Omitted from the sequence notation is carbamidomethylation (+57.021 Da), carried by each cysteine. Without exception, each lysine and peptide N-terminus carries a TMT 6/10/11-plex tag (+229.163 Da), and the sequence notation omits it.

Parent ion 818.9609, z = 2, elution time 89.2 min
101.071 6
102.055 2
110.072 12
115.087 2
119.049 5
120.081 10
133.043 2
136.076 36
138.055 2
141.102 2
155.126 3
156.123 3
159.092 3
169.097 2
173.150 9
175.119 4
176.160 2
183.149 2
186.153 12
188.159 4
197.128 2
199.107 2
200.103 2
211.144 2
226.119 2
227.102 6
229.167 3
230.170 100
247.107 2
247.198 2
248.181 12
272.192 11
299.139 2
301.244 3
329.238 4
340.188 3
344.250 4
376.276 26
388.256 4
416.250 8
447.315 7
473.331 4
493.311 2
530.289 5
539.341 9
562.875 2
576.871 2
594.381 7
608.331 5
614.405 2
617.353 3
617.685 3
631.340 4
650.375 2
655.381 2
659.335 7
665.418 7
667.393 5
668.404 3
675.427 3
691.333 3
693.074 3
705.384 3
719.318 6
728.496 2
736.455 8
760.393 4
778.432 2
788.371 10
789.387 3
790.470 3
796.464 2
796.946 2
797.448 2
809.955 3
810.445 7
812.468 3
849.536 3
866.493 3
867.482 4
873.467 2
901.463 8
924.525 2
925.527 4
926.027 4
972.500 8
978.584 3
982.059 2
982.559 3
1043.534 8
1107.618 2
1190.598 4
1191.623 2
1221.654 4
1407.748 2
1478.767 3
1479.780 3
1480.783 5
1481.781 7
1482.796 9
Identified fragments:
- 376.28: y_1
- 447.32: y_2
- 594.38: y_3
- 665.42: y_4
- 736.46: y_5
- 849.54: y_6
- 978.58: y_7
- 1107.62: y_8
- 1221.65: y_9
- 416.25: b_1
- 530.29: b_2
- 659.34: b_3
- 788.37: b_4
- 901.46: b_5
- 972.50: b_6
- 1043.53: b_7
- 1190.60: b_8
- 388.26: a_1
- 631.34: a_3
- 873.47: a_5
- 809.96: precursor-H2O(2+)
- 810.45: precursor-NH3(2+)
- 102.06: Imm-E
- 120.08: Imm-F
- 159.09: Imm-W
- 230.17: whole tag
Candidates:
  WNEELAAFAK | confident
Chemical formula: C71[13C]8H119N15[15N]2O20; Monoisotopic mass: 1635.9026 Da; Precursor error: +2.8 ppm; Intensity explained: 46%; Backbone bonds with an ion: 9 of 9

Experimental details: Species sampled: Canis lupus familiaris. Protease: trypsin. The instrument in this experiment was Q Exactive Plus.